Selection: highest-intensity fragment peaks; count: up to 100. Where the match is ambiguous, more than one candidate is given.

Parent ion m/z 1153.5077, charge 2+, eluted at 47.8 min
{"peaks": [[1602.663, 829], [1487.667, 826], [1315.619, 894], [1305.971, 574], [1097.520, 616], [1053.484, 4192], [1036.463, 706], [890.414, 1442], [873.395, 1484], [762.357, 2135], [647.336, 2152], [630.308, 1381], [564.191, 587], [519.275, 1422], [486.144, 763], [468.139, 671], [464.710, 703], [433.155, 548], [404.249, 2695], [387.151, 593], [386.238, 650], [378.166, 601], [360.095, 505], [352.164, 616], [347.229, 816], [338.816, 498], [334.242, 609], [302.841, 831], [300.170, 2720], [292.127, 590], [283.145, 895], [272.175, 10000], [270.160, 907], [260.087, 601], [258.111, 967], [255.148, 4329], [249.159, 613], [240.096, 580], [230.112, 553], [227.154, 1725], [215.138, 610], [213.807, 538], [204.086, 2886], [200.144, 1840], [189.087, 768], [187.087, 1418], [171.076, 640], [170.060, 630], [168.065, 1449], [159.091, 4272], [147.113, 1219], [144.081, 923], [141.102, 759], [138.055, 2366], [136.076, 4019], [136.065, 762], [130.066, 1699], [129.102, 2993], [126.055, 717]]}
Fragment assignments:
  147.11 y1 +K
  347.23 y3 +SL
  404.25 y4 +G
  519.28 y5 +D
  647.34 y6 +Q
  762.36 y7 +D
  890.41 y8 +Q
  1053.48 y9 +Y
  1315.62 y11 +YV
  1487.67 y13 +GD
  300.17 b2 +WI
  129.10 y1-H2O
  386.24 y4-H2O
  630.31 y6-NH3
  873.40 y8-NH3
  1036.46 y9-NH3
  272.18 a2
  171.08 internal-ST-H2O
  189.09 internal-ST
  260.09 internal-DGS
  292.13 internal-YQ
  378.17 internal-DYV
  433.16 internal-TSED
  136.08 Y immonium
  159.09 W immonium
Possible identities:
1) WISTSEDGDYVYQDQDGSLK (confidence 99%)
Modifications: none
Molecular formula: C100H144N24O39
Mass error: -0.6 ppm
Bond coverage: 11 of 19
Measured neutral mass: 2305.001 Da
Specificity: one end was not made by the enzyme
Order taken from the database: W1-I2, S3-D7, G8-D9, Y10-V11, S18-L19

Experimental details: Recorded for this sample: material: conidial surface peptides (trypsin shaving); medium: potato dextrose agar. For digestion, trypsin was used. MS instrument: Q Exactive HF.